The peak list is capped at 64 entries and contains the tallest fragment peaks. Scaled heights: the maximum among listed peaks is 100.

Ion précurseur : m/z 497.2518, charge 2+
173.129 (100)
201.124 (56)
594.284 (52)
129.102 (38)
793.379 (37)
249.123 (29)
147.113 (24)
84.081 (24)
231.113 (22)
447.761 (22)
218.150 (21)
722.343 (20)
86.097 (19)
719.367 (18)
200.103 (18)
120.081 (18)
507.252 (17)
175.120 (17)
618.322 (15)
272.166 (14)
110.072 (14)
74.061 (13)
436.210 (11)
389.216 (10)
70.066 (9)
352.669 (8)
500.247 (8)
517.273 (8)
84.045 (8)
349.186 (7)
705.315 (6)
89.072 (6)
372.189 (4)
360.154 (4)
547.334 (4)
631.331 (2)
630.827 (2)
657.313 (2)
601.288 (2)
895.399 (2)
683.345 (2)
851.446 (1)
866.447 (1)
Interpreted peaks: y1 +R (175.120), y3 +SS (349.186), y4 +S (436.210), y5 +A (507.252), y6 +S (594.284), y7 +Q (722.343), y8 +A (793.379), b2 +SL (201.124), y7-NH3 (705.315), y7-H2O++ (352.669), a2 (173.129), int AQ (200.103), immonium Q-NH3 (84.045), immonium L/I (86.097)
Likeliest peptide: SLAQSASSSR
Chance of being right: 99%
Mods: none; Explained intensity: 52%; Bond coverage: 7 of 9; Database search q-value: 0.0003; Protein match: G patch domain-containing protein 1 (Gpatch1, Q9DBM1); Neutral mass: 992.489 Da

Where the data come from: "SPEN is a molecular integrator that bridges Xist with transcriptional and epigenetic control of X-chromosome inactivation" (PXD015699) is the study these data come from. The sample derives from Mus musculus. Conditions of this sample: material: nuclear extract; extract: GFP-trap immunoprecipitate. Proteins were subjected to digestion with trypsin. Instrument = Q Exactive HF-X; fragmentation = HCD.